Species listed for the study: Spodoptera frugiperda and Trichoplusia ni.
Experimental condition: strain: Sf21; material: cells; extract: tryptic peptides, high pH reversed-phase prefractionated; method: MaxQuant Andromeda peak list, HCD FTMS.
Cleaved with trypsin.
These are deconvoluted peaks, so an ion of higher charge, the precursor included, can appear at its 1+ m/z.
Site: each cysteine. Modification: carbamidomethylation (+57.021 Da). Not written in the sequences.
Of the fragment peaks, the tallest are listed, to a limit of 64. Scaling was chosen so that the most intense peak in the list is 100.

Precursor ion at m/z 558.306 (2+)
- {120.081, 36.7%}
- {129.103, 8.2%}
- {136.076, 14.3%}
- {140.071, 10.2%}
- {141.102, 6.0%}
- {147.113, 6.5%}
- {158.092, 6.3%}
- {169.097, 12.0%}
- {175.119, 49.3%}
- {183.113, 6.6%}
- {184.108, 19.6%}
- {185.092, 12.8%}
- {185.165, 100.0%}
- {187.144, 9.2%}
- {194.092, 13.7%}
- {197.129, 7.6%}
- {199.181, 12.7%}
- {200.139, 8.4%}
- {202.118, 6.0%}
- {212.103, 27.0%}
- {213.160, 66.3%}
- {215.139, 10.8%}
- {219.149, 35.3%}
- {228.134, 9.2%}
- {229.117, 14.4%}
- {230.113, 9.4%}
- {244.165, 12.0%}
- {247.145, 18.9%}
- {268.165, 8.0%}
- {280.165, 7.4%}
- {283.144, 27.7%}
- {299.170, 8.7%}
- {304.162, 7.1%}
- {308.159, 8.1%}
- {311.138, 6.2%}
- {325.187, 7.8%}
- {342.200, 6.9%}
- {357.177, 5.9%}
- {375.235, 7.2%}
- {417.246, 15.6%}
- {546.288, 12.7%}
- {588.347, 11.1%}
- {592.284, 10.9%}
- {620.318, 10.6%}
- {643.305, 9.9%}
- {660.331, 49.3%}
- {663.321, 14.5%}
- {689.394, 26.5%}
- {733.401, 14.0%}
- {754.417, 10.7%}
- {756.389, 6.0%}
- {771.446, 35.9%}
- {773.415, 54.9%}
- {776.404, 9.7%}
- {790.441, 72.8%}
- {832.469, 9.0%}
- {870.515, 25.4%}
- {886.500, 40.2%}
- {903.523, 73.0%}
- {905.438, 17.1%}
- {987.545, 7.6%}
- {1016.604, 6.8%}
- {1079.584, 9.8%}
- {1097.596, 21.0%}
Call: QTILNELER
Estimated confidence: 0.99
Source protein: SFRICE_018658 (SFRICE_018658, A0A2H1WDY9)
Organism: Spodoptera frugiperda
Precursor neutral mass: 1114.597 Da
Residues the ladder does not order: none
Assignments: 158.092 y1-NH3 | 175.119 y1 | 202.118 a2 | 212.103 b2-H2O | 230.113 b2 | 304.162 y2 | 325.187 b3-H2O | 357.177 int LNE | 417.246 y3 | 546.288 y4 | 643.305 y5-NH3 | 660.331 y5 | 756.389 y6-NH3 | 773.415 y6 | 886.500 y7 | 987.545 y8